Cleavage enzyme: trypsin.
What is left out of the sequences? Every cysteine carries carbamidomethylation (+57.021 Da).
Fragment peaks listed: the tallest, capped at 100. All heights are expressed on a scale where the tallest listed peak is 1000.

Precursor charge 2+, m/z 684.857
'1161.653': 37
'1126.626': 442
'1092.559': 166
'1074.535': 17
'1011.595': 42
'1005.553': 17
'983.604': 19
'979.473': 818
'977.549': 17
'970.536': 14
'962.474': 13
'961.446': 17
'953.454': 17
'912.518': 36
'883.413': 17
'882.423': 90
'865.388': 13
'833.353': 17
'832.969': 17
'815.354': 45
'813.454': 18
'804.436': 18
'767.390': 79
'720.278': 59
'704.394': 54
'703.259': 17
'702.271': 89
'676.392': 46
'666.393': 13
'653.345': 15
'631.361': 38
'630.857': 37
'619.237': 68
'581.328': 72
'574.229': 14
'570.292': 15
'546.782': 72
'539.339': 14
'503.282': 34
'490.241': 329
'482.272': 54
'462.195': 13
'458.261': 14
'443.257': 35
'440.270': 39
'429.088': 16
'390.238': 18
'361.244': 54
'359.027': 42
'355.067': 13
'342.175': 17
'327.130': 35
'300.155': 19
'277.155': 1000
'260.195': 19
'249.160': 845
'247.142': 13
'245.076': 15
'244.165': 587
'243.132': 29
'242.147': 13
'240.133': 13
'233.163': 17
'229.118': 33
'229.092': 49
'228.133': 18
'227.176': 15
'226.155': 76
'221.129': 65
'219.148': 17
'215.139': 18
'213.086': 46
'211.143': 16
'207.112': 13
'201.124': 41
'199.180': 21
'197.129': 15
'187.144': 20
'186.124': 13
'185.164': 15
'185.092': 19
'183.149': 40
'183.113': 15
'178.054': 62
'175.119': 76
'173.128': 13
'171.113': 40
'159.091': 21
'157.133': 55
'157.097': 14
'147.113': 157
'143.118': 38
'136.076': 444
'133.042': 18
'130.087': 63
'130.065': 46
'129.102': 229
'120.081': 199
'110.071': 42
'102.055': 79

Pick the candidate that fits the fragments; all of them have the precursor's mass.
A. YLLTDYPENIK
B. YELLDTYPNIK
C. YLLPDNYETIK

Answer C: YLLPDNYETIK.

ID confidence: 99%
Peak assignments: {"y1": 147.113, "y2": 260.195, "y3": 361.244, "y5": 653.345, "y6": 767.390, "y7": 882.423, "y8": 979.473, "y8 2+": 490.241, "y9": 1092.559, "y9 2+": 546.782, "b2": 277.155, "b3": 390.238, "y1-H2O": 129.102, "y1-NH3": 130.087, "y7-NH3": 865.388, "y9-H2O": 1074.535, "a2": 249.160, "internal LP-CO": 183.149, "internal PD-CO": 185.092, "internal TI-CO": 187.144, "internal TI-H2O": 197.129, "internal LL-CO": 199.180, "internal LP": 211.143, "internal PD": 213.086, "internal TI": 215.139, "internal LL": 227.176, "internal PDN": 327.130, "internal PDNYE": 619.237, "internal PDNYET": 720.278, "Imm-E": 102.055, "Imm-Y": 136.076}
Probable co-eluting peptide: RIPDAIFVVDPK (2+), giving y2 244.165, y4 458.261, b4 482.272, b6 666.393, y6 704.394, b9 1011.595, b10 1126.626